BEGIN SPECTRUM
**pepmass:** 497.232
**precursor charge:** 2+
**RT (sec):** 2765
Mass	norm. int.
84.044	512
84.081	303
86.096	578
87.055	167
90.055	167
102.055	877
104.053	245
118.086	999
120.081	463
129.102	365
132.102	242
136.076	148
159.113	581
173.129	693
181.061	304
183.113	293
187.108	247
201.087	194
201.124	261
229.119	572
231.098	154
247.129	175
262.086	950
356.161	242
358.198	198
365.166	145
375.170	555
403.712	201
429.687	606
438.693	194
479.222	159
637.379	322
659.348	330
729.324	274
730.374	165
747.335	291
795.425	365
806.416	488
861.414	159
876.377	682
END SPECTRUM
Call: NM[Oxidation]LPSSTEV
How sure: leaning
Not ruled out: M[Oxidation]NISDIGEV (doubtful)
Observed mass: 992.449 Da
Peak labels (top candidate): 118.09 is y1 | 262.09 is b2 | 102.06 is E immonium | 876.38 is b8 | 86.10 is L/I immonium | 229.12 is y2-18 | 375.17 is b3 | 84.04 is E-18 immonium | 747.34 is b7 | 729.32 is b7-18 | 104.05 is M immonium | 247.13 is y2 | 87.06 is a1

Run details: The sample is from Homo sapiens. Note that the peptides were measured with no protease digestion. Fragmentation by HCD; spectra measured on Orbitrap Fusion.